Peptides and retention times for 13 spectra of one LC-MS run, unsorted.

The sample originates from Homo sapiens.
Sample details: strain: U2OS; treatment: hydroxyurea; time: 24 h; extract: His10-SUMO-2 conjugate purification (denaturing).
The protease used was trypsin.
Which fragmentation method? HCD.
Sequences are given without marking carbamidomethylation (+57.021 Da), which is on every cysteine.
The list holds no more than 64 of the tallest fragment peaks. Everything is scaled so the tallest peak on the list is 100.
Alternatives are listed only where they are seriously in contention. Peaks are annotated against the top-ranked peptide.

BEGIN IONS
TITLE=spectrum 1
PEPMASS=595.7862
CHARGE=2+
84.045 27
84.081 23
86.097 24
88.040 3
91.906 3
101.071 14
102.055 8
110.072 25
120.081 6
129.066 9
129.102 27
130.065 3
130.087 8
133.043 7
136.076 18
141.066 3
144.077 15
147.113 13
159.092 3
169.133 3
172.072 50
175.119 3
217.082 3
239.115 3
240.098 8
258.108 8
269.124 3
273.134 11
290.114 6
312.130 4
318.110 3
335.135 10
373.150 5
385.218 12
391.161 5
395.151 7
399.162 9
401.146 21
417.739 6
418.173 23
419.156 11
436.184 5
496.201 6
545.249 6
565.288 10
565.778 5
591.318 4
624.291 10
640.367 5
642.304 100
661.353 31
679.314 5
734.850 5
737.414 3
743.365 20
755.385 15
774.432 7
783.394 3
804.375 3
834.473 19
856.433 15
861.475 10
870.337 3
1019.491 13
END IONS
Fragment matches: 147.113 y1 +K; 385.218 y3 +HT; 545.249 y4 +C; 642.304 y5 +P; 755.385 y6 +I; 856.433 y7 +T; 1019.491 y8 +Y; 172.072 b1 +[Carbamyl]-Q; 335.135 b2 +Y; 436.184 b3 +T; 129.102 y1-H2O; 130.087 y1-NH3; 624.291 y5-H2O; 318.110 b2-NH3; 418.173 b3-H2O; 419.156 b3-NH3; 144.077 a1; 239.115 internal HT; 395.151 internal PCH; 496.201 internal PCHT; 84.045 Q-NH3 immonium; 84.081 K-NH3 immonium; 86.097 L/I immonium; 101.071 Q immonium; 110.072 H immonium; 133.043 C(cam) immonium; 136.076 Y immonium
Candidate peptides:
#1 [Carbamyl]-QYTIPCHTK: 0.99
Eluted at 32.8 min

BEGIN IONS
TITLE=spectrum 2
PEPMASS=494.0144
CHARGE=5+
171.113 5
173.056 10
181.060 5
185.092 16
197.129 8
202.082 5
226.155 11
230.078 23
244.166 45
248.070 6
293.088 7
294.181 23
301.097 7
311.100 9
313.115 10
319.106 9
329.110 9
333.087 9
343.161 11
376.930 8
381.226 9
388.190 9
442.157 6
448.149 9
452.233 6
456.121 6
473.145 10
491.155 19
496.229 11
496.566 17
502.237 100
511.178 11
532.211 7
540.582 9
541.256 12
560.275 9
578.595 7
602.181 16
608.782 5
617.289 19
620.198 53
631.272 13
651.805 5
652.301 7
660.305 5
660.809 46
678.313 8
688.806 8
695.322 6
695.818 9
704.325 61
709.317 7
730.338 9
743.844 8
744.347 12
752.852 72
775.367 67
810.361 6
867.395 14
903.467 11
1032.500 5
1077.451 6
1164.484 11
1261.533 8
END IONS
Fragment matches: 244.166 y2 +PK; 381.226 y3 +H; 541.256 y4 +C; 678.313 y5 +H; 775.367 y6 +P; 388.190 y6²⁺; 903.467 y7 +K; 452.233 y7²⁺; 1032.500 y8 +E; 560.275 y9²⁺ +S; 617.289 y10²⁺ +N; 660.809 y11²⁺ +S; 704.325 y12²⁺ +S; 752.852 y13²⁺ +P; 502.237 y13³⁺; 810.361 y14²⁺ +D; 540.582 y14³⁺; 867.395 y16²⁺ +GG; 578.595 y16³⁺; 173.056 b2 +GD; 333.087 b3 +C; 491.155 b5 +SA; 620.198 b6 +E; 226.155 y2-H2O; 608.782 y10-NH3²⁺; 651.805 y11-H2O²⁺; 652.301 y11-NH3²⁺; 695.322 y12-H2O²⁺; 695.818 y12-NH3²⁺; 743.844 y13-H2O²⁺; 744.347 y13-NH3²⁺; 473.145 b5-H2O; 602.181 b6-H2O; 171.113 internal LG; 185.092 internal PS; 202.082 internal SN; 230.078 internal GGD; 248.070 internal CS; 301.097 internal CSA-H2O; 319.106 internal CSA; 343.161 internal LGGD; 448.149 internal CSAE; 532.211 internal PHCH
Candidate peptides:
#1 GDCSAELGGDPSSNSEKPHCHPK: 0.99
Eluted at 19.3 min

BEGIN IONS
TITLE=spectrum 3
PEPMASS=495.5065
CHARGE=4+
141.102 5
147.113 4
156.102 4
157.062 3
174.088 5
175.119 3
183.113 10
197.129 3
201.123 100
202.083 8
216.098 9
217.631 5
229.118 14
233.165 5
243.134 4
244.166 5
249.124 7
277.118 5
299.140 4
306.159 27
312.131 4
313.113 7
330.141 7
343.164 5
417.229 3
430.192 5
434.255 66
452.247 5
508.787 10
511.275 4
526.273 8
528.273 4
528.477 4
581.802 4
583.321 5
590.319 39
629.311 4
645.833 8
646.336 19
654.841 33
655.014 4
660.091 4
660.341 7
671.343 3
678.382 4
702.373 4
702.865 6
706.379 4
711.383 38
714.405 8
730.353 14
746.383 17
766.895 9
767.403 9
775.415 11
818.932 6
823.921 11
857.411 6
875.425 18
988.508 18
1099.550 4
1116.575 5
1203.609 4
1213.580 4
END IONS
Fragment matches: 147.113 y1 +K; 434.255 y3 +MR; 217.631 y3²⁺; 646.336 y5 +PD; 452.247 y7²⁺ +RT; 508.787 y8²⁺ +L; 590.319 y9²⁺ +Y; 654.841 y10²⁺ +E; 711.383 y11²⁺ +L; 775.415 y12²⁺ +Q; 818.932 y13²⁺ +S; 229.118 b2 +DL; 343.164 b3 +N; 430.192 b4 +S; 671.343 b6 +QL; 417.229 y3-NH3; 629.311 y5-NH3; 730.353 y6-NH3; 581.802 y9-NH3²⁺; 645.833 y10-H2O²⁺; 702.373 y11-H2O²⁺; 702.865 y11-NH3²⁺; 766.895 y12-NH3²⁺; 201.123 a2; 660.341 p³⁺; 174.088 internal NS-CO; 202.083 internal NS; 216.098 internal SQ; 243.134 internal LE; 312.131 internal NSQ-H2O; 330.141 internal NSQ; 767.403 y12-NH3²⁺ isotope
Candidate peptides:
#1 DLNSQLEYLRTPDMRK: 0.99
Eluted at 56.8 min

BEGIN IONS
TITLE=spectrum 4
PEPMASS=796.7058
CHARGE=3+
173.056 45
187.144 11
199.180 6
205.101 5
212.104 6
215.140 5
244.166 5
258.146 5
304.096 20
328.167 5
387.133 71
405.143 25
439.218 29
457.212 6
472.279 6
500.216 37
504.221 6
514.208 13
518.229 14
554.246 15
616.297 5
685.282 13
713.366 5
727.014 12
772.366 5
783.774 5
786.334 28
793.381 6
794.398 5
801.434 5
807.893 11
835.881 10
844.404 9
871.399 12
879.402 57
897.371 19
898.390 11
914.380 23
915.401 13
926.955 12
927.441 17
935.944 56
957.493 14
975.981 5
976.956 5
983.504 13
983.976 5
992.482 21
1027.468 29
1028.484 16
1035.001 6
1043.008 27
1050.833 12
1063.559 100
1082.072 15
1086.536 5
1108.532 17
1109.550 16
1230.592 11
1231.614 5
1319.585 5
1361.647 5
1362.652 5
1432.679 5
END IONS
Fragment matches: 439.218 y3 +YEK; 554.246 y4 +D; 685.282 y5 +M; 786.334 y6 +T; 914.380 y7 +Q; 1027.468 y8 +L; 835.881 y13²⁺; 879.402 y14²⁺ +S; 935.944 y15²⁺ +I; 992.482 y16²⁺ +L; 1043.008 y17²⁺ +T; 1108.532 y18²⁺ +M; 173.056 b1 +[Carbamyl]-E; 304.096 b2 +M; 405.143 b3 +T; 518.229 b4 +L; 1230.592 b10; 1361.647 b11 +M; 258.146 y2-H2O; 897.371 y7-NH3; 927.441 y15-NH3²⁺; 983.976 y16-NH3²⁺; 387.133 b3-H2O; 500.216 b4-H2O; 793.381 b13-NH3²⁺; 187.144 internal TL-CO; 215.140 internal TL; 1362.652 b11 isotope
Candidate peptides:
#1 [Carbamyl]-EMTLISQRNNMLQTMDYEK: 0.99
Eluted at 74.4 min

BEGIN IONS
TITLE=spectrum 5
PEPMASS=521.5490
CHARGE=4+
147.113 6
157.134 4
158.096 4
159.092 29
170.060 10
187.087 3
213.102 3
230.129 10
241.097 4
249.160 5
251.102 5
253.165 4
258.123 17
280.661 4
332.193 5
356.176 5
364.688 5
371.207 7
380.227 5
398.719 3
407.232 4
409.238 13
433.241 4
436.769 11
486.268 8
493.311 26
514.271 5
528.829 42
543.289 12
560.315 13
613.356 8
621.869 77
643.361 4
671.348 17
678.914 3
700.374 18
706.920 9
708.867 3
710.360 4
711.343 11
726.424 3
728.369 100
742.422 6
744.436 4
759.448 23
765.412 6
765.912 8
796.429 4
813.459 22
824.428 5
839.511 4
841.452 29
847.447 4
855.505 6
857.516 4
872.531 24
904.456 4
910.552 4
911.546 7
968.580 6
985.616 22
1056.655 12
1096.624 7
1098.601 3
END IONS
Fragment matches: 147.113 y1 +K; 332.193 y3 +GQ; 433.241 y4 +T; 759.448 y7 +GRI; 380.227 y7²⁺; 872.531 y8 +L; 436.769 y8²⁺; 985.616 y9 +L; 493.311 y9²⁺; 1056.655 y10 +A; 528.829 y10²⁺; 621.869 y11²⁺ +W; 706.920 y13²⁺ +GI; 486.268 b4; 543.289 b5 +G; 671.348 b6 +Q; 728.369 b7 +G; 364.688 b7²⁺; 841.452 b8 +I; 514.271 b9²⁺ +W; 742.422 y7-NH3; 855.505 y8-NH3; 613.356 y11-NH3²⁺; 253.165 b2-NH3; 710.360 b7-H2O; 711.343 b7-NH3; 356.176 b7-NH3²⁺; 824.428 b8-NH3; 700.374 a7; 813.459 a8; 230.129 internal WA-CO; 258.123 internal WA; 371.207 internal IWA; 159.092 W immonium
Candidate peptides:
#1 LRSEGQGIWALLGRITGQK: 0.99
Eluted at 82.1 min

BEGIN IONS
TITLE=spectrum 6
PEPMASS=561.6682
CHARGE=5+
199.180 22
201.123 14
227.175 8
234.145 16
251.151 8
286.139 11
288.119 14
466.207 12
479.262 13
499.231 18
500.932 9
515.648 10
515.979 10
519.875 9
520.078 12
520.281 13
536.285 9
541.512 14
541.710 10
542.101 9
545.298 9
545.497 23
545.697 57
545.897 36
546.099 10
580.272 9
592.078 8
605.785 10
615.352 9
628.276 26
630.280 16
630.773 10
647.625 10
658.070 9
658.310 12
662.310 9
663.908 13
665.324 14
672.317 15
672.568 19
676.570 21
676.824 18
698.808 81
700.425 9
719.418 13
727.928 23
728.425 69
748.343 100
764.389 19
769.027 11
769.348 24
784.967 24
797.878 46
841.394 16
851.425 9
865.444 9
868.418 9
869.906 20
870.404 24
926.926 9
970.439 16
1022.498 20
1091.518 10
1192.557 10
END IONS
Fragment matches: 234.145 y2 +SK; 628.276 y5 +SCF; 630.280 y10²⁺; 698.808 y11²⁺ +H; 466.207 y11³⁺; 748.343 y12²⁺ +V; 499.231 y12³⁺; 797.878 y13²⁺ +V; 841.394 y14²⁺ +S; 869.906 y15²⁺ +G; 580.272 y15³⁺; 926.926 y16²⁺ +N; 970.439 y17²⁺ +S; 769.027 y20³⁺ +HEV; 288.119 b3 +TGE; 865.444 b8; 605.785 b12²⁺; 1192.557 b12-H2O; 764.389 b15-H2O²⁺; 1022.498 b19-H2O²⁺; 251.151 internal LH; 286.139 internal GEV; 479.262 internal EVLH; 870.404 y15²⁺ isotope
Candidate peptides:
#1 TGEVLHEVSNGSVVHRLCSDSCFSK: 0.99
Eluted at 51.0 min

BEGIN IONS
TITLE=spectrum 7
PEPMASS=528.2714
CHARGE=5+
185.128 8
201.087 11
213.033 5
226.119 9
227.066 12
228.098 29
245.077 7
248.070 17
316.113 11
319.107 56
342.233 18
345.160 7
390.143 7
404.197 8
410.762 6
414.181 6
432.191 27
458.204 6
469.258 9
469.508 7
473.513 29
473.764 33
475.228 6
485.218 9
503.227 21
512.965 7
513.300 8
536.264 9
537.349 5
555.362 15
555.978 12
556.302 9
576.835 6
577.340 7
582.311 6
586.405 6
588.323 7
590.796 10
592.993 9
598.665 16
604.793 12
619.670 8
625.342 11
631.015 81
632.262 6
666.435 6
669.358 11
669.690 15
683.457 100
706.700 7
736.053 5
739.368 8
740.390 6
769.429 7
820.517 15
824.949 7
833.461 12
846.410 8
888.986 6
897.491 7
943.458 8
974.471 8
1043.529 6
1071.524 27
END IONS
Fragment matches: 586.405 y5; 683.457 y6 +P; 342.233 y6²⁺; 820.517 y7 +H; 410.762 y7²⁺; 576.835 y10²⁺ +GFQ; 512.965 y13³⁺ +LRD; 833.461 y14²⁺ +E; 555.978 y14³⁺; 897.491 y15²⁺ +Q; 598.665 y15³⁺; 631.015 y16³⁺ +P; 669.358 y17³⁺ +D; 736.053 y19³⁺ +AE; 248.070 b2 +SC; 319.107 b3 +A; 432.191 b4 +L; 503.227 b5 +A; 666.435 y6-NH3; 625.342 y11-H2O²⁺; 824.949 y14-NH3²⁺; 888.986 y15-NH3²⁺; 414.181 b4-H2O; 485.218 b5-H2O; 404.197 a4; 185.128 internal AL; 201.087 internal AE; 226.119 internal PQ; 227.066 internal ED-H2O; 245.077 internal ED; 316.113 internal AED; 345.160 internal CAL; 537.349 internal PARLV; 513.300 y13³⁺ isotope; 577.340 y10²⁺ isotope; 669.690 y17³⁺ isotope
Candidate peptides:
#1 SCALAEDPQELRDGFQHPARLVK: 0.99
Eluted at 53.8 min

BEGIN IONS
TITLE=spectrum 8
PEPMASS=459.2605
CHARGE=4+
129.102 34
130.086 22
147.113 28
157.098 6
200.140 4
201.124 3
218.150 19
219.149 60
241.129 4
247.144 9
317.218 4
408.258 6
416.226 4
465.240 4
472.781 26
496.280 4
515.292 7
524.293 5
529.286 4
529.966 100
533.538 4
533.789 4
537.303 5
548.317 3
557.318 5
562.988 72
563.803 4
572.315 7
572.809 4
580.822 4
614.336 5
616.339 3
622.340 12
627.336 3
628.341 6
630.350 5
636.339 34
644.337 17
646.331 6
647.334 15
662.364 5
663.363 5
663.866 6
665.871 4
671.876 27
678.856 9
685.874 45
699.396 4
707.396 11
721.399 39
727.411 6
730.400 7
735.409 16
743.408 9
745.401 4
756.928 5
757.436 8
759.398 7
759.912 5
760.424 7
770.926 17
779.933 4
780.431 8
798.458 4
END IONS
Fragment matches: 147.113 y1 +K; 218.150 y2 +A; 317.218 y3 +V; 408.258 y7²⁺; 472.781 y8²⁺ +E; 537.303 y9²⁺ +E; 630.350 y11²⁺ +SV; 665.871 y12²⁺ +A; 496.280 y13³⁺ +R; 529.966 y14³⁺ +T; 562.988 y15³⁺ +V; 247.144 b2 +FV; 662.364 b6; 129.102 y1-H2O; 130.086 y1-NH3; 200.140 y2-H2O; 201.124 y2-NH3; 735.409 y13-NH3²⁺; 557.318 b5-H2O; 636.339 b11-NH3²⁺; 219.149 a2; 416.226 internal TRAS
Candidate peptides:
#1 FVTRASVEERITQVAK: 0.99
Eluted at 47.4 min

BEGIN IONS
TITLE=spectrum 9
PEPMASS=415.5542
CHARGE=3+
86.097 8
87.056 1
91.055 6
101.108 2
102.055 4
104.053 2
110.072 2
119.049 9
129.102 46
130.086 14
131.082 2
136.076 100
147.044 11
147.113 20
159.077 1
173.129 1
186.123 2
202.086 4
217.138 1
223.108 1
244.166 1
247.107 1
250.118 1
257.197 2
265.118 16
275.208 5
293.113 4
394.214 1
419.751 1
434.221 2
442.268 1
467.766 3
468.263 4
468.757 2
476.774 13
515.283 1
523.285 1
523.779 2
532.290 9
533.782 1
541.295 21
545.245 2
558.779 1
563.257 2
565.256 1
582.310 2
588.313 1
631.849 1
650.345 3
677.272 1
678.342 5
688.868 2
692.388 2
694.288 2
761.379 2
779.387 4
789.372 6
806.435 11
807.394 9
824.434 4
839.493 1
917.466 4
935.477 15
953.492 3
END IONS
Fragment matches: 147.113 y1 +K; 275.208 y2 +K; 419.751 y6²⁺; 476.774 y7²⁺ +N; 541.295 y8²⁺ +E; 293.113 b2 +YE; 129.102 y1-H2O; 130.086 y1-NH3; 257.197 y2-H2O; 468.263 y7-NH3²⁺; 532.290 y8-H2O²⁺; 265.118 a2; 563.257 internal ENYR; 565.256 internal NYRM; 86.097 L/I immonium; 87.056 N immonium; 101.108 K immonium; 102.055 E immonium; 104.053 M immonium; 136.076 Y immonium
Candidate peptides:
#1 YENYRMIKK: 0.99
Eluted at 20.8 min

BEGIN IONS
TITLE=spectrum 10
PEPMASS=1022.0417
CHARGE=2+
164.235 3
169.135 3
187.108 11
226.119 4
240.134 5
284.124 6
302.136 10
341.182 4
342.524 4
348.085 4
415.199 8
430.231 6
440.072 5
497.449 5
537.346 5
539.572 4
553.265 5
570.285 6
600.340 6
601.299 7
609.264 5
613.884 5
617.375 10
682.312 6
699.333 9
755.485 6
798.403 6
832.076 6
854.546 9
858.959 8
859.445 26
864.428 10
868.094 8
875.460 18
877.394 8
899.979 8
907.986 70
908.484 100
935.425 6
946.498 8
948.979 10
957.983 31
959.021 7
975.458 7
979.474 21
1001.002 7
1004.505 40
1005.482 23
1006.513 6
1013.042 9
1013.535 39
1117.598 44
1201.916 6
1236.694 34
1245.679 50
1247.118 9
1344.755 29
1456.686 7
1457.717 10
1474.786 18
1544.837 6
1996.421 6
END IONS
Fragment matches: 617.375 y5; 875.460 y7 +EE; 1004.505 y8 +E; 1117.598 y9 +L; 1245.679 y10 +K; 1344.755 y11 +V; 1544.837 y13 +AE; 907.986 y16²⁺ +VGN; 570.285 b6; 699.333 b7 +E; 798.403 b8 +V; 553.265 b6-NH3; 682.312 b7-NH3; 908.484 b9-H2O; 1013.042 p-H2O²⁺; 1013.535 p-NH3²⁺
Candidate peptides:
#1 LDVGNAEVKLEEENRSLK: 0.99
Eluted at 49.6 min

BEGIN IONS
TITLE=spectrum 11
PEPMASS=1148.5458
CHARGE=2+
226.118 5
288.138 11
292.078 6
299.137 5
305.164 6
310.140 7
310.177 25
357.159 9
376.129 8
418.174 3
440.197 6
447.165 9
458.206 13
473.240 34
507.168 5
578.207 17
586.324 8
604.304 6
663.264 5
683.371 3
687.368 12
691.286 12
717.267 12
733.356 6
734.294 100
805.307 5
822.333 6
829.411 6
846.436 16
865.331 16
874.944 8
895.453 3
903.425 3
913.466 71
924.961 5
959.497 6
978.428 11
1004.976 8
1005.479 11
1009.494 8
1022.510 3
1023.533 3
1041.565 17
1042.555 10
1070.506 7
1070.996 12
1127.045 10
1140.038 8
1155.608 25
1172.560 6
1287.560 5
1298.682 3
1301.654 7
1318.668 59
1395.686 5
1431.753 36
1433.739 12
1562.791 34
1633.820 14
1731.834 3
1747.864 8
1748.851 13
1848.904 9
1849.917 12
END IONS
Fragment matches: 310.177 y2 +YK; 473.240 y3 +Y; 586.324 y4 +I; 687.368 y5 +T; 913.466 y7 +PE; 1041.565 y8 +K; 1155.608 y9 +N; 1318.668 y10 +Y; 1431.753 y11 +I; 1562.791 y12 +M; 1633.820 y13 +A; 1747.864 y14 +N; 1848.904 y15 +T; 924.961 y15²⁺; 1004.976 y16²⁺ +C; 1070.506 y17²⁺ +M; 288.138 b2 +[Carbamyl]-LM; 663.264 b5 +CTN; 734.294 b6 +A; 865.331 b7 +M; 978.428 b8 +I; 895.453 y7-H2O; 1023.533 y8-H2O; 1301.654 y10-NH3; 717.267 b6-NH3; 903.425 b15-H2O²⁺; 1140.038 p-NH3²⁺; 292.078 internal MC; 376.129 internal CTN; 418.174 internal TNAM; 447.165 internal CTNA; 507.168 internal MCTN; 1005.479 y16²⁺ isotope; 1849.917 y15 isotope
Candidate peptides:
#1 [Carbamyl]-LMCTNAMIYNKPETIYYK: 0.99
Eluted at 72.9 min

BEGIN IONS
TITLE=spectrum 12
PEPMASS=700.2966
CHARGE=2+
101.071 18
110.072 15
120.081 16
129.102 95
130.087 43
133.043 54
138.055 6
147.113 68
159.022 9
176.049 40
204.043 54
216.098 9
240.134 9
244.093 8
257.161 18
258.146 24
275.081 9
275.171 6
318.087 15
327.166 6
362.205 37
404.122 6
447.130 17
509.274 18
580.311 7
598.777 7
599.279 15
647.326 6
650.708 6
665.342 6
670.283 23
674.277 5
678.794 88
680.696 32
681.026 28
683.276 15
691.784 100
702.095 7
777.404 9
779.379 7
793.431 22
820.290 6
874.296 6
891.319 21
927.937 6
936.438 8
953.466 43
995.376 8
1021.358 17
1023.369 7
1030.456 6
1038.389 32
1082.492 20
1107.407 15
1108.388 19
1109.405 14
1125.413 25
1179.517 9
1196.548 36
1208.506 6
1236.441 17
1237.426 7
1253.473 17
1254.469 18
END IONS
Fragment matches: 147.113 y1 +K; 275.171 y2 +Q; 362.205 y3 +S; 509.274 y4 +F; 580.311 y5 +A; 793.431 y7 +GR; 953.466 y8 +C; 1082.492 y9 +E; 1196.548 y10 +N; 598.777 y10²⁺; 204.043 b1 +[Carbamyl]-C; 318.087 b2 +N; 447.130 b3 +E; 820.290 b6 +CGR; 891.319 b7 +A; 1038.389 b8 +F; 1125.413 b9 +S; 1253.473 b10 +Q; 129.102 y1-H2O; 130.087 y1-NH3; 257.161 y2-H2O; 258.146 y2-NH3; 936.438 y8-NH3; 1179.517 y10-NH3; 874.296 b7-NH3; 1021.358 b8-NH3; 1107.407 b9-H2O; 1108.388 b9-NH3; 1236.441 b10-NH3; 176.049 a1; 691.784 p-NH3²⁺; 216.098 internal SQ; 244.093 internal NE; 404.122 internal NEC; 101.071 Q immonium; 120.081 F immonium; 133.043 C(cam) immonium; 1254.469 b10 isotope
Candidate peptides:
#1 [Carbamyl]-CNECGRAFSQK: 0.99
Eluted at 24.9 min

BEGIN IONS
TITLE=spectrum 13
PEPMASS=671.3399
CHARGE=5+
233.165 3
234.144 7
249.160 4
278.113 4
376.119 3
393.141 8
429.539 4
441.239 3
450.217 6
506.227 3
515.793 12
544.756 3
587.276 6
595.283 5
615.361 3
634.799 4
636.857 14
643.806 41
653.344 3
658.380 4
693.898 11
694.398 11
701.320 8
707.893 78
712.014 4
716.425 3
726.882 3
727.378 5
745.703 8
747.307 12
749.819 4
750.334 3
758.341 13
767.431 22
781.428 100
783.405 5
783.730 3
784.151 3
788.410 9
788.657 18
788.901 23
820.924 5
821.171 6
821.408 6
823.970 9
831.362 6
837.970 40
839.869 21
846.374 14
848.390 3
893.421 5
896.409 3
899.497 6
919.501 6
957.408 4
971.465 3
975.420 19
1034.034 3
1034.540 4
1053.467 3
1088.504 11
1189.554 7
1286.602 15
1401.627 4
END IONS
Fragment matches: 234.144 y2 +SK; 450.217 y4 +SE; 587.276 y5 +H; 747.307 y6 +C; 846.374 y7 +V; 975.420 y8 +E; 1088.504 y9 +L; 544.756 y9²⁺; 1189.554 y10 +T; 595.283 y10²⁺; 1286.602 y11 +P; 643.806 y11²⁺; 429.539 y11³⁺; 1401.627 y12 +D; 701.320 y12²⁺; 758.341 y13²⁺ +N; 839.869 y14²⁺ +Y; 896.409 y15²⁺ +I; 515.793 b8²⁺; 636.857 b10²⁺ +LE; 707.893 b12²⁺ +AA; 781.428 b13²⁺ +F; 837.970 b14²⁺ +I; 919.501 b15²⁺ +Y; 1034.034 b17²⁺ +ND; 957.408 y8-H2O; 634.799 y11-H2O²⁺; 831.362 y14-NH3²⁺; 249.160 a2; 278.113 internal YN; 393.141 internal YND; 506.227 internal IYND; 1034.540 b17²⁺ isotope
Candidate peptides:
#1 IYRVRINDLEAAFIYNDPTLEVCHSESK: 0.99
Eluted at 73.8 min